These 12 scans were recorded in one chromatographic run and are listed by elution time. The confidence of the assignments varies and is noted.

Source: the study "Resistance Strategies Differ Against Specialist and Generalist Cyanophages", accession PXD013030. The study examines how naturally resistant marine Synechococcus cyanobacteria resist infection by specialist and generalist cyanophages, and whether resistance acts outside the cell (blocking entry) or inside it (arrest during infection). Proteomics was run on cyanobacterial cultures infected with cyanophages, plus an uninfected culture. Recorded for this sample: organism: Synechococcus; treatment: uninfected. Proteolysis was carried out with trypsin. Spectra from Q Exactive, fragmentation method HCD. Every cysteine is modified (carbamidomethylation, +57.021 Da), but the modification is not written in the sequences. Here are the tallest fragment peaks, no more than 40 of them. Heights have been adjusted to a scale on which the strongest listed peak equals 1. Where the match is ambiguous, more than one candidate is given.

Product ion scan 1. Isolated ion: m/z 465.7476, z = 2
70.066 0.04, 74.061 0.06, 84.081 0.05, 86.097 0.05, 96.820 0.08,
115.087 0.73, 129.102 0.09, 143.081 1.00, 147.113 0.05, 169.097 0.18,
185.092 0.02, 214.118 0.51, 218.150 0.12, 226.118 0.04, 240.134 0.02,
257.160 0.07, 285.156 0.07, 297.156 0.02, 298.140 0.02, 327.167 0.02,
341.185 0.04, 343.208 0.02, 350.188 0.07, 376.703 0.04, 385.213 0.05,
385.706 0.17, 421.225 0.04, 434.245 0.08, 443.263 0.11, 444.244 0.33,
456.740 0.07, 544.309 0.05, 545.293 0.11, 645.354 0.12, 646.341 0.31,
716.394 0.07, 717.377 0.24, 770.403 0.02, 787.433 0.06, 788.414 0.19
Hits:
* AAAATTPQ[Deamidated]AK	fairly confident, 95%
Cleavages seen: 7 of 9
Observed mass: 929.481 Da
Order not shown by the fragments: P7-Q8
Fragment assignments:
70.066 0.04 "Imm-P", 74.061 0.06 "Imm-T", 84.081 0.05 "Imm-K-NH3", 86.097 0.05 "?", 96.820 0.08 "?",
115.087 0.73 "a2", 129.102 0.09 "y1-H2O", 143.081 1.00 "b2", 147.113 0.05 "y1", 169.097 0.18 "?",
185.092 0.02 "?", 214.118 0.51 "b3", 218.150 0.12 "y2", 226.118 0.04 "?", 240.134 0.02 "?",
257.160 0.07 "a4", 285.156 0.07 "b4", 297.156 0.02 "?", 298.140 0.02 "internal-PQ[Deamidated]A", 327.167 0.02 "?",
341.185 0.04 "?", 343.208 0.02 "?", 350.188 0.07 "y7-H2O++", 376.703 0.04 "?", 385.213 0.05 "?",
385.706 0.17 "y8-H2O++", 421.225 0.04 "y9-H2O++", 434.245 0.08 "?", 443.263 0.11 "?", 444.244 0.33 "y4",
456.740 0.07 "precursor-H2O++", 544.309 0.05 "?", 545.293 0.11 "y5", 645.354 0.12 "?", 646.341 0.31 "y6",
716.394 0.07 "?", 717.377 0.24 "y7", 770.403 0.02 "y8-H2O", 787.433 0.06 "?", 788.414 0.19 "y8"

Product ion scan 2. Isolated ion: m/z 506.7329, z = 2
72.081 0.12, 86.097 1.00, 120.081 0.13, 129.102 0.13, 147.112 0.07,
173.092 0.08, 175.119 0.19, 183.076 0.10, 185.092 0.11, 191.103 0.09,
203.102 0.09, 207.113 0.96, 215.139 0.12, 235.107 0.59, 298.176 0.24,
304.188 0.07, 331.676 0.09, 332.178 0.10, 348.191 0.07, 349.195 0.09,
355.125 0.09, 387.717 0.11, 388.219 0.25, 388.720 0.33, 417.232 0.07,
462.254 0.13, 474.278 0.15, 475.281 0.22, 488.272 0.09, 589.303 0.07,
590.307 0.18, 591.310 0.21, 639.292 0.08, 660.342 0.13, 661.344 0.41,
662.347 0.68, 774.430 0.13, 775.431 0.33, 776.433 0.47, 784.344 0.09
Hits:
* VEYETDTR	doubtful, 35%
Observed mass: 1011.451 Da
Fragment assignments:
72.081 0.12 "Imm-V", 86.097 1.00 "?", 120.081 0.13 "?", 129.102 0.13 "?", 147.112 0.07 "?",
173.092 0.08 "?", 175.119 0.19 "y1", 183.076 0.10 "?", 185.092 0.11 "?", 191.103 0.09 "?",
203.102 0.09 "?", 207.113 0.96 "?", 215.139 0.12 "?", 235.107 0.59 "?", 298.176 0.24 "?",
304.188 0.07 "?", 331.676 0.09 "?", 332.178 0.10 "?", 348.191 0.07 "?", 349.195 0.09 "?",
355.125 0.09 "?", 387.717 0.11 "?", 388.219 0.25 "?", 388.720 0.33 "?", 417.232 0.07 "?",
462.254 0.13 "?", 474.278 0.15 "?", 475.281 0.22 "?", 488.272 0.09 "?", 589.303 0.07 "?",
590.307 0.18 "?", 591.310 0.21 "?", 639.292 0.08 "?", 660.342 0.13 "?", 661.344 0.41 "?",
662.347 0.68 "?", 774.430 0.13 "?", 775.431 0.33 "?", 776.433 0.47 "?", 784.344 0.09 "y6"

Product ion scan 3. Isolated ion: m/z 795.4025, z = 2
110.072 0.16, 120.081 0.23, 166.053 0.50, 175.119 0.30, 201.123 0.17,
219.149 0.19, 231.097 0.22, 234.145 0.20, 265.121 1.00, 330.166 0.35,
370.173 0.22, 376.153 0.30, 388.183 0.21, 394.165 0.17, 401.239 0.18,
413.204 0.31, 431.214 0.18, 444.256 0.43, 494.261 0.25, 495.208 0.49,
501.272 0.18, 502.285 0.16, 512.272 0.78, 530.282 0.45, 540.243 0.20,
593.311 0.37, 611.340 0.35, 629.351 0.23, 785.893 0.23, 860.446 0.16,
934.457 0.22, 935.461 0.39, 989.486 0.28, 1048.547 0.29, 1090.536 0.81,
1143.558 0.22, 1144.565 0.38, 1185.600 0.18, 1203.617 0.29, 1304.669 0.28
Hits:
* TDSVHLSDQAISASR selected as M+3	tentative, 40%
Observed mass: 1588.790 Da (M+3 peak)
Fragment assignments:
110.072 0.16 "Imm-H", 120.081 0.23 "?", 166.053 0.50 "?", 175.119 0.30 "y1", 201.123 0.17 "?",
219.149 0.19 "?", 231.097 0.22 "?", 234.145 0.20 "?", 265.121 1.00 "?", 330.166 0.35 "?",
370.173 0.22 "?", 376.153 0.30 "?", 388.183 0.21 "?", 394.165 0.17 "?", 401.239 0.18 "?",
413.204 0.31 "?", 431.214 0.18 "?", 444.256 0.43 "?", 494.261 0.25 "?", 495.208 0.49 "?",
501.272 0.18 "?", 502.285 0.16 "?", 512.272 0.78 "?", 530.282 0.45 "?", 540.243 0.20 "b5",
593.311 0.37 "?", 611.340 0.35 "?", 629.351 0.23 "?", 785.893 0.23 "?", 860.446 0.16 "?",
934.457 0.22 "y9", 935.461 0.39 "y9 M+1", 989.486 0.28 "?", 1048.547 0.29 "?", 1090.536 0.81 "?",
1143.558 0.22 "?", 1144.565 0.38 "?", 1185.600 0.18 "?", 1203.617 0.29 "?", 1304.669 0.28 "?"

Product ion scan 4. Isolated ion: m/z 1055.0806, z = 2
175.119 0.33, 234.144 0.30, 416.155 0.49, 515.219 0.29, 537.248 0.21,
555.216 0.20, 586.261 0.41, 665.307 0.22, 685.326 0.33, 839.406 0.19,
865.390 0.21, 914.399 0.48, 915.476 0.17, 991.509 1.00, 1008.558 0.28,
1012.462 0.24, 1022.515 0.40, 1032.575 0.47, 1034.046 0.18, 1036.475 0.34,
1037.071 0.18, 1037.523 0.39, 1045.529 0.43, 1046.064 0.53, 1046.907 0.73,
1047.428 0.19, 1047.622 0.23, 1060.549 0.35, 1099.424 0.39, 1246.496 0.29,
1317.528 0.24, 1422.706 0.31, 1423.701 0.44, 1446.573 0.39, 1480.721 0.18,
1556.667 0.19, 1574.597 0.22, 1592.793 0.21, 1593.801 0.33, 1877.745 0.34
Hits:
* LRGTAVTSVNTPAAANAAPVAR selected as M+1	tentative, 60%
Observed mass: 2108.147 Da (M+1 peak)
Fragment assignments:
175.119 0.33 "y1", 234.144 0.30 "?", 416.155 0.49 "?", 515.219 0.29 "?", 537.248 0.21 "?",
555.216 0.20 "?", 586.261 0.41 "?", 665.307 0.22 "?", 685.326 0.33 "?", 839.406 0.19 "?",
865.390 0.21 "?", 914.399 0.48 "?", 915.476 0.17 "?", 991.509 1.00 "?", 1008.558 0.28 "y11",
1012.462 0.24 "?", 1022.515 0.40 "?", 1032.575 0.47 "?", 1034.046 0.18 "?", 1036.475 0.34 "?",
1037.071 0.18 "?", 1037.523 0.39 "?", 1045.529 0.43 "?", 1046.064 0.53 "precursor-NH3++", 1046.907 0.73 "?",
1047.428 0.19 "?", 1047.622 0.23 "?", 1060.549 0.35 "?", 1099.424 0.39 "?", 1246.496 0.29 "?",
1317.528 0.24 "?", 1422.706 0.31 "?", 1423.701 0.44 "?", 1446.573 0.39 "?", 1480.721 0.18 "?",
1556.667 0.19 "?", 1574.597 0.22 "?", 1592.793 0.21 "?", 1593.801 0.33 "?", 1877.745 0.34 "?"

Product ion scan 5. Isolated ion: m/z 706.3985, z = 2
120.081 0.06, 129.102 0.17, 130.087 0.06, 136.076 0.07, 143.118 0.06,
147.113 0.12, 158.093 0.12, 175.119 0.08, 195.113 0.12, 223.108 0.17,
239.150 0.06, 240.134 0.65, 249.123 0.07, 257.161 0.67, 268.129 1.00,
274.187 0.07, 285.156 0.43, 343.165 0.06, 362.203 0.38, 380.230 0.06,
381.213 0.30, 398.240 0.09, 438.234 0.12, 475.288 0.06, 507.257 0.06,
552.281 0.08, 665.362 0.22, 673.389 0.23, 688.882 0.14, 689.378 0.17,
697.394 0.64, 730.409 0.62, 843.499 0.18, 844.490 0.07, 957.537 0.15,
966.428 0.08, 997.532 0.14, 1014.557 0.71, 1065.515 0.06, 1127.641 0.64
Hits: unknown
Observed mass: 1410.782 Da

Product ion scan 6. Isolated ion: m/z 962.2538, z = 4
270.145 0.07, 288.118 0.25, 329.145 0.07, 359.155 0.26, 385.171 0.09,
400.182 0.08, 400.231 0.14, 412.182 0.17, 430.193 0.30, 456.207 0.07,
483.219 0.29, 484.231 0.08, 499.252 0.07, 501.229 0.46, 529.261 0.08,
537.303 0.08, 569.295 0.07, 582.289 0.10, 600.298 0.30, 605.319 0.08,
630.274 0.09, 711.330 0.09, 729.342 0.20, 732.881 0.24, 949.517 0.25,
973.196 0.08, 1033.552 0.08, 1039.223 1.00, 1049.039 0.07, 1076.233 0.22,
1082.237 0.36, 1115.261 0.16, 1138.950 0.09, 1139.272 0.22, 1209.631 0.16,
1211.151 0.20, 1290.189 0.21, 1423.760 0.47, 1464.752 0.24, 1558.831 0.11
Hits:
* TDAAAAVEPTAPAVSAPVKPTVSFTPASPSSSSHVKPQR selected as M+2	fairly confident, 90%
Cleavages seen: 14 of 38
Observed mass: 3844.986 Da (M+2 peak)
Order not shown by the fragments: T1-A3, P9-T10, P12-V14, S15-A16, P17-K19, P20-T25, P26-S28, P29-K36, P37-R39
Fragment assignments:
270.145 0.07 "internal-PTA", 288.118 0.25 "b3", 329.145 0.07 "internal-DAAA", 359.155 0.26 "b4", 385.171 0.09 "?",
400.182 0.08 "?", 400.231 0.14 "y3", 412.182 0.17 "b5-H2O", 430.193 0.30 "b5", 456.207 0.07 "?",
483.219 0.29 "b6-H2O", 484.231 0.08 "?", 499.252 0.07 "?", 501.229 0.46 "b6", 529.261 0.08 "?",
537.303 0.08 "internal-PTAPAV", 569.295 0.07 "?", 582.289 0.10 "b7-H2O", 600.298 0.30 "b7", 605.319 0.08 "y11++",
630.274 0.09 "?", 711.330 0.09 "b8-H2O", 729.342 0.20 "b8", 732.881 0.24 "y14++", 949.517 0.25 "y28+++",
973.196 0.08 "y29+++", 1033.552 0.08 "?", 1039.223 1.00 "y31+++", 1049.039 0.07 "y20++", 1076.233 0.22 "?",
1082.237 0.36 "y32+++", 1115.261 0.16 "y33+++", 1138.950 0.09 "y34+++", 1139.272 0.22 "?", 1209.631 0.16 "y11",
1211.151 0.20 "y23++", 1290.189 0.21 "y25++", 1423.760 0.47 "y28++", 1464.752 0.24 "y14", 1558.831 0.11 "?"

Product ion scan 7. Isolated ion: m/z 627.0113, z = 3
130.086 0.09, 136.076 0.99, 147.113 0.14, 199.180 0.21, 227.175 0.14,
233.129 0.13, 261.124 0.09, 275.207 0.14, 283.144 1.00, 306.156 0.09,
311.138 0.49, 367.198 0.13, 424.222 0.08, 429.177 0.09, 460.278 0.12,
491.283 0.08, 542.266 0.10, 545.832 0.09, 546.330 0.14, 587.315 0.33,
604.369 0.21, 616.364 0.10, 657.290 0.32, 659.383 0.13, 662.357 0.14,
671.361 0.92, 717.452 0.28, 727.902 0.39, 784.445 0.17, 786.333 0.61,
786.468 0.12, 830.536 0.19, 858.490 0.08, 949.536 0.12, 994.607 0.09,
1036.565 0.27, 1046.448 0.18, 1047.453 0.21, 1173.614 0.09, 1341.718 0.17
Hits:
* YFILPAHSYGLGVALEK selected as M+1	confident, 99%
Cleavages seen: 10 of 16
Observed mass: 1878.012 Da (M+1 peak)
Order not shown by the fragments: Y1-F2, P5-A6, G10-L11, G12-V13, A14-E16
Fragment assignments:
130.086 0.09 "y1-NH3", 136.076 0.99 "Imm-Y", 147.113 0.14 "y1", 199.180 0.21 "internal-IL-CO", 227.175 0.14 "internal-IL",
233.129 0.13 "?", 261.124 0.09 "?", 275.207 0.14 "?", 283.144 1.00 "a2", 306.156 0.09 "internal-PAH",
311.138 0.49 "b2", 367.198 0.13 "?", 424.222 0.08 "b3", 429.177 0.09 "?", 460.278 0.12 "y4",
491.283 0.08 "?", 542.266 0.10 "?", 545.832 0.09 "?", 546.330 0.14 "?", 587.315 0.33 "y11++",
604.369 0.21 "?", 616.364 0.10 "y6", 657.290 0.32 "?", 659.383 0.13 "?", 662.357 0.14 "y13-H2O++",
671.361 0.92 "y13++", 717.452 0.28 "?", 727.902 0.39 "y14++", 784.445 0.17 "y15++", 786.333 0.61 "?",
786.468 0.12 "y8", 830.536 0.19 "?", 858.490 0.08 "?", 949.536 0.12 "y9", 994.607 0.09 "?",
1036.565 0.27 "y10", 1046.448 0.18 "?", 1047.453 0.21 "?", 1173.614 0.09 "y11", 1341.718 0.17 "y13"

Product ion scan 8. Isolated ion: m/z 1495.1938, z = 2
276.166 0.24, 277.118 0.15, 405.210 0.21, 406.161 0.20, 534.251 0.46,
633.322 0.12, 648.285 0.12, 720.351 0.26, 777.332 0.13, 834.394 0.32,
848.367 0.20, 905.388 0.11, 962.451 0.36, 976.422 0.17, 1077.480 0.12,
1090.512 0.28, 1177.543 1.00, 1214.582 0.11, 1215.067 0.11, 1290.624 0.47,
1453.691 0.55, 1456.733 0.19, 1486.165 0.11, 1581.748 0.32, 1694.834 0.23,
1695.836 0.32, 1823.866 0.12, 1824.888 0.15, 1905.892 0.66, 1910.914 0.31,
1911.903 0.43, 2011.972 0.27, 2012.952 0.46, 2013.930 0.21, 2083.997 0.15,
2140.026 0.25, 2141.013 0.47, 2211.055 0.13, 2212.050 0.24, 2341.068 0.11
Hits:
* FEELEEAGATSELQYLSQQNSVEETR selected as M+2	confident, 99%
Cleavages seen: 22 of 25
Observed mass: 2988.373 Da (M+2 peak)
Order not shown by the fragments: F1-E2, L4-E5, T25-R26
Fragment assignments:
276.166 0.24 "y2", 277.118 0.15 "b2", 405.210 0.21 "y3", 406.161 0.20 "b3", 534.251 0.46 "y4",
633.322 0.12 "y5", 648.285 0.12 "b5", 720.351 0.26 "y6", 777.332 0.13 "b6", 834.394 0.32 "y7",
848.367 0.20 "b7", 905.388 0.11 "b8", 962.451 0.36 "y8", 976.422 0.17 "b9", 1077.480 0.12 "b10",
1090.512 0.28 "y9", 1177.543 1.00 "y10", 1214.582 0.11 "?", 1215.067 0.11 "?", 1290.624 0.47 "y11",
1453.691 0.55 "y12", 1456.733 0.19 "?", 1486.165 0.11 "?", 1581.748 0.32 "y13", 1694.834 0.23 "y14",
1695.836 0.32 "y14 M+1", 1823.866 0.12 "y15", 1824.888 0.15 "?", 1905.892 0.66 "?", 1910.914 0.31 "y16",
1911.903 0.43 "y16 M+1", 2011.972 0.27 "y17", 2012.952 0.46 "?", 2013.930 0.21 "?", 2083.997 0.15 "?",
2140.026 0.25 "y19", 2141.013 0.47 "y19 M+1", 2211.055 0.13 "y20", 2212.050 0.24 "y20 M+1", 2341.068 0.11 "?"

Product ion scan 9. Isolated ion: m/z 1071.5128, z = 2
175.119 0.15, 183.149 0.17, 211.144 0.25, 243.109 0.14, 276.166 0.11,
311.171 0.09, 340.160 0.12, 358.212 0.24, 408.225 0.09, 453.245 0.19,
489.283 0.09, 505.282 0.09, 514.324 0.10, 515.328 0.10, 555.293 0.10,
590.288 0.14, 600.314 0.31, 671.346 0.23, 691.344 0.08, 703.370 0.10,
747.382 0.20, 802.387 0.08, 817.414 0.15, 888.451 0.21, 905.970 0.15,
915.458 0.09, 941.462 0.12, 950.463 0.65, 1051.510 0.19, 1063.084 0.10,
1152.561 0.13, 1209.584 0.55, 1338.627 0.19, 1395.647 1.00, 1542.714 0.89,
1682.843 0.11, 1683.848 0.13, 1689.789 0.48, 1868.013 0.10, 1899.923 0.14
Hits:
* GGQPLFFGEGTYANLS[Formyl]QTAR	tentative, 50%
* GGQPLFFGEGTYANLSQT[Formyl]AR	doubtful, 35%
Observed mass: 2141.011 Da
Fragment assignments, assuming the first:
175.119 0.15 "y1", 183.149 0.17 "internal-PL-CO", 211.144 0.25 "internal-PL", 243.109 0.14 "b3", 276.166 0.11 "?",
311.171 0.09 "?", 340.160 0.12 "b4", 358.212 0.24 "internal-PLF", 408.225 0.09 "internal-LFF", 453.245 0.19 "b5",
489.283 0.09 "?", 505.282 0.09 "internal-PLFF", 514.324 0.10 "?", 515.328 0.10 "?", 555.293 0.10 "?",
590.288 0.14 "y5", 600.314 0.31 "b6", 671.346 0.23 "?", 691.344 0.08 "internal-PLFFGE", 703.370 0.10 "y6",
747.382 0.20 "b7", 802.387 0.08 "?", 817.414 0.15 "y7", 888.451 0.21 "y8", 905.970 0.15 "?",
915.458 0.09 "?", 941.462 0.12 "y17-H2O++", 950.463 0.65 "y17++", 1051.510 0.19 "y9", 1063.084 0.10 "?",
1152.561 0.13 "y10", 1209.584 0.55 "y11", 1338.627 0.19 "y12", 1395.647 1.00 "y13", 1542.714 0.89 "y14",
1682.843 0.11 "?", 1683.848 0.13 "?", 1689.789 0.48 "y15", 1868.013 0.10 "?", 1899.923 0.14 "y17"

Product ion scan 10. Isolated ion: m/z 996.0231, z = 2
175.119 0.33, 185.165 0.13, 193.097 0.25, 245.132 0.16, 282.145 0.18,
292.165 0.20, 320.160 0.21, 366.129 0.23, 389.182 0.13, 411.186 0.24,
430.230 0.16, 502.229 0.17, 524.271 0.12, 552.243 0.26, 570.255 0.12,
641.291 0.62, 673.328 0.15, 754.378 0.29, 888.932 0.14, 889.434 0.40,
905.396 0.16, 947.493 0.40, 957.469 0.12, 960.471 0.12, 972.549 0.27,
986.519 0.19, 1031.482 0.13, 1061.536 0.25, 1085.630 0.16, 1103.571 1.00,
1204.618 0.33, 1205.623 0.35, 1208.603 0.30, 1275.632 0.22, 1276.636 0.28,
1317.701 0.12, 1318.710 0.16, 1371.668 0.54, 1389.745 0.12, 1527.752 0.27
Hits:
* LMLNEALTPPFSSNVIDK selected as M+2	tentative, 50%
* LMLN[Deamidated]EALTPPFSSNVIDK selected as M+1	doubtful, 10%
Observed mass: 1990.032 Da (M+2 peak)
Fragment assignments, assuming the first:
175.119 0.33 "?", 185.165 0.13 "?", 193.097 0.25 "?", 245.132 0.16 "b2", 282.145 0.18 "?",
292.165 0.20 "?", 320.160 0.21 "?", 366.129 0.23 "?", 389.182 0.13 "?", 411.186 0.24 "?",
430.230 0.16 "?", 502.229 0.17 "?", 524.271 0.12 "?", 552.243 0.26 "?", 570.255 0.12 "?",
641.291 0.62 "?", 673.328 0.15 "?", 754.378 0.29 "?", 888.932 0.14 "?", 889.434 0.40 "?",
905.396 0.16 "?", 947.493 0.40 "?", 957.469 0.12 "?", 960.471 0.12 "?", 972.549 0.27 "?",
986.519 0.19 "precursor-NH3++", 1031.482 0.13 "?", 1061.536 0.25 "?", 1085.630 0.16 "?", 1103.571 1.00 "y10",
1204.618 0.33 "y11", 1205.623 0.35 "y11 M+1", 1208.603 0.30 "?", 1275.632 0.22 "?", 1276.636 0.28 "?",
1317.701 0.12 "y12", 1318.710 0.16 "y12 M+1", 1371.668 0.54 "?", 1389.745 0.12 "?", 1527.752 0.27 "?"

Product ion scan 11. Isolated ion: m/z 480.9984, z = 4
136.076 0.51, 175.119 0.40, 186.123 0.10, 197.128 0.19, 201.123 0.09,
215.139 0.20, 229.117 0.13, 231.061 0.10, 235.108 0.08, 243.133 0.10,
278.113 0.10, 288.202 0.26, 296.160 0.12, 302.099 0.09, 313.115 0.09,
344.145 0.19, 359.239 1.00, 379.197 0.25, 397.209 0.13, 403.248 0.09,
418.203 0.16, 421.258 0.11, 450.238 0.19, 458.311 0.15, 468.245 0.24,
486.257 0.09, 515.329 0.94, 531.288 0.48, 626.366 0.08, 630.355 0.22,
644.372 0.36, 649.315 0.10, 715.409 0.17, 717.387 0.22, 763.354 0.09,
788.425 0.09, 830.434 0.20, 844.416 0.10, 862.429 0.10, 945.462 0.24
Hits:
* EIATAYNVLDDAEGVALR selected as M+1	confident, 99%
Cleavages seen: 14 of 17
Observed mass: 1919.964 Da (M+1 peak)
Order not shown by the fragments: E1-I2, A3-A5
Fragment assignments:
136.076 0.51 "Imm-Y", 175.119 0.40 "y1", 186.123 0.10 "?", 197.128 0.19 "?", 201.123 0.09 "internal-LD-CO",
215.139 0.20 "a2", 229.117 0.13 "internal-LD", 231.061 0.10 "internal-DD", 235.108 0.08 "internal-AY", 243.133 0.10 "b2",
278.113 0.10 "internal-YN", 288.202 0.26 "y2", 296.160 0.12 "b3-H2O", 302.099 0.09 "internal-DDA", 313.115 0.09 "?",
344.145 0.19 "internal-LDD", 359.239 1.00 "y3", 379.197 0.25 "?", 397.209 0.13 "b4-H2O", 403.248 0.09 "?",
418.203 0.16 "?", 421.258 0.11 "?", 450.238 0.19 "?", 458.311 0.15 "y4", 468.245 0.24 "b5-H2O",
486.257 0.09 "b5", 515.329 0.94 "y5", 531.288 0.48 "?", 626.366 0.08 "y6-H2O", 630.355 0.22 "?",
644.372 0.36 "y6", 649.315 0.10 "b6", 715.409 0.17 "y7", 717.387 0.22 "?", 763.354 0.09 "b7",
788.425 0.09 "?", 830.434 0.20 "y8", 844.416 0.10 "b8-H2O", 862.429 0.10 "b8", 945.462 0.24 "y9"

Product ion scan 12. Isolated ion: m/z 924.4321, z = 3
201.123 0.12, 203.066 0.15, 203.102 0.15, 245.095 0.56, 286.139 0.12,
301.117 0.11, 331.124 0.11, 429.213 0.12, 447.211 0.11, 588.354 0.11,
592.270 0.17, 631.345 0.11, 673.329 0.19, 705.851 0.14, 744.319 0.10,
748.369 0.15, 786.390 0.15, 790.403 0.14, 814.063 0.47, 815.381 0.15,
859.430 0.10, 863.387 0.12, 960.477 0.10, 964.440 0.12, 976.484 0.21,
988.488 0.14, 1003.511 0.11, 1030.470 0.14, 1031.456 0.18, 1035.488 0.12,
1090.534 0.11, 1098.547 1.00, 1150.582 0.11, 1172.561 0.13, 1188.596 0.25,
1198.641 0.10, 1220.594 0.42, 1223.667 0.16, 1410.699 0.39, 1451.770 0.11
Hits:
* SDQPM[Oxidation]PFSFGLHPYFNVSDLAQTR selected as M+1	fairly confident, 85%
Cleavages seen: 9 of 23
Observed mass: 2770.274 Da (M+1 peak)
Order not shown by the fragments: S1-D2, P4-M5, P6-F7, S8-F9, G10-H12, P13-Y14, N16-V17, S18-R24
Fragment assignments:
201.123 0.12 "?", 203.066 0.15 "b2", 203.102 0.15 "?", 245.095 0.56 "?", 286.139 0.12 "?",
301.117 0.11 "?", 331.124 0.11 "b3", 429.213 0.12 "?", 447.211 0.11 "?", 588.354 0.11 "?",
592.270 0.17 "?", 631.345 0.11 "?", 673.329 0.19 "?", 705.851 0.14 "y12++", 744.319 0.10 "?",
748.369 0.15 "?", 786.390 0.15 "?", 790.403 0.14 "y7", 814.063 0.47 "y21+++", 815.381 0.15 "?",
859.430 0.10 "y15++", 863.387 0.12 "?", 960.477 0.10 "?", 964.440 0.12 "?", 976.484 0.21 "y17++",
988.488 0.14 "?", 1003.511 0.11 "y9", 1030.470 0.14 "?", 1031.456 0.18 "?", 1035.488 0.12 "?",
1090.534 0.11 "?", 1098.547 1.00 "y19++", 1150.582 0.11 "y10", 1172.561 0.13 "?", 1188.596 0.25 "y21-CH4SO++",
1198.641 0.10 "?", 1220.594 0.42 "y21++", 1223.667 0.16 "?", 1410.699 0.39 "y12", 1451.770 0.11 "?"